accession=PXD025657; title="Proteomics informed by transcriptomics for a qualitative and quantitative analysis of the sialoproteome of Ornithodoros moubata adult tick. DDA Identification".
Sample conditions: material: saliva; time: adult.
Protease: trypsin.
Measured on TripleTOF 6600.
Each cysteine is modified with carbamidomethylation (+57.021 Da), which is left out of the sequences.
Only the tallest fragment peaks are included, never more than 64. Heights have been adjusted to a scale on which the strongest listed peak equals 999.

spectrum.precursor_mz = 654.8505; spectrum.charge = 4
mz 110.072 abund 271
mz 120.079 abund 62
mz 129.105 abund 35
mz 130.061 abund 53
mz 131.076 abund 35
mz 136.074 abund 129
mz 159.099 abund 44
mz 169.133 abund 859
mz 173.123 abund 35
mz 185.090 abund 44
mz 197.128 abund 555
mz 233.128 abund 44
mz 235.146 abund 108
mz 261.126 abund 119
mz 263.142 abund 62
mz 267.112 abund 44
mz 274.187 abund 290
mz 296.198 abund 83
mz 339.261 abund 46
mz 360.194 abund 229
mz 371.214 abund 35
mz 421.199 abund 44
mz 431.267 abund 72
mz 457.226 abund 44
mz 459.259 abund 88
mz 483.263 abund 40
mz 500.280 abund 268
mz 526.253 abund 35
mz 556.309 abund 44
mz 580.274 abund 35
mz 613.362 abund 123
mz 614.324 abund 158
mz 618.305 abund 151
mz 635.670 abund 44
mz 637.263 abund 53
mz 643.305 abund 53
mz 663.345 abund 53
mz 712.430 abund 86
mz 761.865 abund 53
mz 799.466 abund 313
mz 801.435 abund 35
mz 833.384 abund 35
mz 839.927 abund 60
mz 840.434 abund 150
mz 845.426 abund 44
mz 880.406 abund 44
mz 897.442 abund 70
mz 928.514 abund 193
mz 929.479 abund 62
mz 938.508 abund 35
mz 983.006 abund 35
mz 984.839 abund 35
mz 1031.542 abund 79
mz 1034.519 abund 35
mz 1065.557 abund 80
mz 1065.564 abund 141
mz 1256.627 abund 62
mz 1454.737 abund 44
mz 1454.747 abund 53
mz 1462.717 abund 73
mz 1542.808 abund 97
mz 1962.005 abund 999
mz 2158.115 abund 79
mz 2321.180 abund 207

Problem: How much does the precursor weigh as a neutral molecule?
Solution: Multiplying (m/z − 1.00728) by 4 gives a neutral mass of 2615.373 Da.

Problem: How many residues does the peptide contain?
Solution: The peptide has 23 residues.

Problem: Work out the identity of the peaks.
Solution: 110.072 (imm(H)); 120.079 (imm(F)); 136.074 (imm(Y)); 169.133 (a2); 185.090 (int(PS)); 197.128 (b2); 274.187 (y2); 296.198 (b3); 431.267 (a4); 459.259 (b4); 500.280 (y4); 556.309 (b5); 613.362 (y5); 712.430 (y6); 799.466 (y7); 839.927 (y14^2); 928.514 (y8); 1065.564 (y9); 1454.747 (y12); 1962.005 (y17); 2158.115 (y19); 2321.180 (y20)

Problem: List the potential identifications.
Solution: VPVYPVPSVHSEFLHESVLPEVR, 99%